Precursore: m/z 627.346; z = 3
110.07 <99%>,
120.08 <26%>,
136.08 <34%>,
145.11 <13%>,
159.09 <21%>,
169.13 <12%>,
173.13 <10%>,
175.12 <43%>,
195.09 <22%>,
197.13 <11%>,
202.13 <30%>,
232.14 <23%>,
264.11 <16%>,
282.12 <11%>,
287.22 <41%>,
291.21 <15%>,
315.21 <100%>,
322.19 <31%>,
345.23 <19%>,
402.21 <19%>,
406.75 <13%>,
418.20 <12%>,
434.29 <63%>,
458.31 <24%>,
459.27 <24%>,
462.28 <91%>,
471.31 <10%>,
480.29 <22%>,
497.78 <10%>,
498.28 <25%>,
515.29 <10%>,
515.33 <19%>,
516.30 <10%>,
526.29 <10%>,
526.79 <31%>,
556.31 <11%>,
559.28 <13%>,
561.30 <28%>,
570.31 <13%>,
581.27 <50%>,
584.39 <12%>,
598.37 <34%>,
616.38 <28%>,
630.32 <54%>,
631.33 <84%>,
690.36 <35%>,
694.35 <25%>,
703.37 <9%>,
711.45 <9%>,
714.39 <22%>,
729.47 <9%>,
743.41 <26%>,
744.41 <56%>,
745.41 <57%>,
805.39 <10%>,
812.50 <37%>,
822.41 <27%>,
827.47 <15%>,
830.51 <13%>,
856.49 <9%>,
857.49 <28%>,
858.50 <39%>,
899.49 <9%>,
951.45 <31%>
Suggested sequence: [+144.1021]-SILGTLTVEQIYQDR, probability 99%
Calculated mass: 1879.0173 Da
Cleavages seen: 13 of 14
Protein: Flotillin-2 (Flot2, Q60634)
Protein's organism: Mus musculus
Precursor neutral mass: 1879.016 Da
Order taken from the database: Q13-D14
Labelled peaks:
110.07 <99%> (none),
120.08 <26%> (none),
136.08 <34%> (Y immonium),
145.11 <13%> (tag ion),
159.09 <21%> (none),
169.13 <12%> (none),
173.13 <10%> (none),
175.12 <43%> (y1),
195.09 <22%> (none),
197.13 <11%> (none),
202.13 <30%> (none),
232.14 <23%> (b1),
264.11 <16%> (none),
282.12 <11%> (none),
287.22 <41%> (none),
291.21 <15%> (none),
315.21 <100%> (none),
322.19 <31%> (none),
345.23 <19%> (b2),
402.21 <19%> (none),
406.75 <13%> (none),
418.20 <12%> (y3),
434.29 <63%> (none),
458.31 <24%> (b3),
459.27 <24%> (none),
462.28 <91%> (none),
471.31 <10%> (none),
480.29 <22%> (none),
497.78 <10%> (none),
498.28 <25%> (none),
515.29 <10%> (none),
515.33 <19%> (b4),
516.30 <10%> (none),
526.29 <10%> (none),
526.79 <31%> (none),
556.31 <11%> (none),
559.28 <13%> (none),
561.30 <28%> (none),
570.31 <13%> (none),
581.27 <50%> (y4),
584.39 <12%> (none),
598.37 <34%> (b5-H2O),
616.38 <28%> (b5),
630.32 <54%> (none),
631.33 <84%> (none),
690.36 <35%> (none),
694.35 <25%> (y5),
703.37 <9%> (none),
711.45 <9%> (b6-H2O),
714.39 <22%> (none),
729.47 <9%> (b6),
743.41 <26%> (none),
744.41 <56%> (none),
745.41 <57%> (none),
805.39 <10%> (y6-NH3),
812.50 <37%> (b7-H2O),
822.41 <27%> (y6),
827.47 <15%> (none),
830.51 <13%> (b7),
856.49 <9%> (none),
857.49 <28%> (none),
858.50 <39%> (none),
899.49 <9%> (none),
951.45 <31%> (y7)

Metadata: Taxon: Mus musculus. The sample: material: sperm; itraq mix: Cmtm4 knockout and wild type. Enzyme used for proteolysis: trypsin. Instrument of acquisition: Q Exactive.